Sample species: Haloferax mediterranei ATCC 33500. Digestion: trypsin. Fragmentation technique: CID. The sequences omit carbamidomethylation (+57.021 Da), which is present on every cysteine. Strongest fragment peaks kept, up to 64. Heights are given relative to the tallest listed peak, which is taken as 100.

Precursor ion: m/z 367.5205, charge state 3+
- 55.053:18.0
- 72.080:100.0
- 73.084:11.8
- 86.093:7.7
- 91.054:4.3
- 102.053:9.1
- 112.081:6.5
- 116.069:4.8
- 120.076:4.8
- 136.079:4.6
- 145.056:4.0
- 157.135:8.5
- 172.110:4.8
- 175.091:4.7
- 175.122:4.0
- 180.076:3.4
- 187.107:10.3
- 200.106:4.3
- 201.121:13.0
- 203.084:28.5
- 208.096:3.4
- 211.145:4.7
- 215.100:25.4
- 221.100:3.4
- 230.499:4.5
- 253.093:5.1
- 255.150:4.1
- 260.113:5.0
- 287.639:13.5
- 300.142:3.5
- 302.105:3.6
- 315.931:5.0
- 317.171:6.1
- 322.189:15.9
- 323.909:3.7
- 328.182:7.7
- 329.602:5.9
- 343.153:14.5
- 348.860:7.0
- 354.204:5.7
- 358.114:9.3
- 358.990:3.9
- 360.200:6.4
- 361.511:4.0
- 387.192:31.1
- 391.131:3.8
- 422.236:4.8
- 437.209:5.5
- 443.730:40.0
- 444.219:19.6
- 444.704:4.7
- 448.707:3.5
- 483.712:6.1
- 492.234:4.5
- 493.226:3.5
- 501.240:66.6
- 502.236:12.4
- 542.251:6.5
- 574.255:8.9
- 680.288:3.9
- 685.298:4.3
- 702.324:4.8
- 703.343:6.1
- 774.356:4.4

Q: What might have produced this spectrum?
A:
- VDLAQHDFR (0.99)

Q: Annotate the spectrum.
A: 175.122 (y1+), 322.189 (y2+), 437.209 (y3+), 287.639 (y4++), 702.324 (y5+), 387.192 (y6++), 443.730 (y7++), 501.240 (y8++), 215.100 (b2+), 328.182 (b3+), 685.298 (y5-NH3+), 343.153 (y5-NH3++), 492.234 (y8-H2O++), 187.107 (a2+), 361.511 (precursor-H2O+++), 253.093 (HD internal), 72.080 (V immonium), 73.084 (V immonium 13C)

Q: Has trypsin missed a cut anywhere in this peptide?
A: Count: 0.

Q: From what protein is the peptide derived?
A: Aminotransferase (avtA, I3R379), residues 142 to 150.

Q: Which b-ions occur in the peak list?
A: b2 and b3.